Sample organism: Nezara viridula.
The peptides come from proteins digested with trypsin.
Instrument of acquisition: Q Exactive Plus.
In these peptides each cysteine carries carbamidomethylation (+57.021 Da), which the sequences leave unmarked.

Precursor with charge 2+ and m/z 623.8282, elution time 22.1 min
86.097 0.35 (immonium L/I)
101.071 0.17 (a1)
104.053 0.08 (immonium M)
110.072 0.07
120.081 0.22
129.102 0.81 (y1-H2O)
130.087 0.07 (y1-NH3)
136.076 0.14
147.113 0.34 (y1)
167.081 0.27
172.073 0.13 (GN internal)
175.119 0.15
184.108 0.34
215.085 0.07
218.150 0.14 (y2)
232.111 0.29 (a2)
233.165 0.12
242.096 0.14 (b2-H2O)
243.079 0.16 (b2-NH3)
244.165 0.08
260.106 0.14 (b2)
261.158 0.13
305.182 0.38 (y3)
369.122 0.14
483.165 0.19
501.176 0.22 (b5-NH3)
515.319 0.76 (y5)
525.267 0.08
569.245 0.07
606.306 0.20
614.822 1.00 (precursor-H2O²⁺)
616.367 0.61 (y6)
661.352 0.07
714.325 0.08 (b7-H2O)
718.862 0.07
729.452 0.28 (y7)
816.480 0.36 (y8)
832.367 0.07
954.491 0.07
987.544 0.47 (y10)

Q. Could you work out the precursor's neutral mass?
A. 1245.642 Da, from (m/z − 1.00728) × 2.

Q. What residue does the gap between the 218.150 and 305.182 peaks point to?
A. Gap: 87.032 | Match: serine (S) | Residue mass: 87.032

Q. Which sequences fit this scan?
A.
1) QMGNSITPISAK - 99%

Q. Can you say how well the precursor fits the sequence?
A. Compared with the calculated m/z (623.8266), the error amounts to +2.5 ppm.

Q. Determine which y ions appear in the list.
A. y1, y2, y3, y5, y6, y7, y8 and y10.

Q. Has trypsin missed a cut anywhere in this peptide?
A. Zero.

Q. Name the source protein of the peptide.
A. Glutamate synthase [NADH] (NEZAVI_LOCUS211, A0A9P0E2J6), residues 1834 to 1845.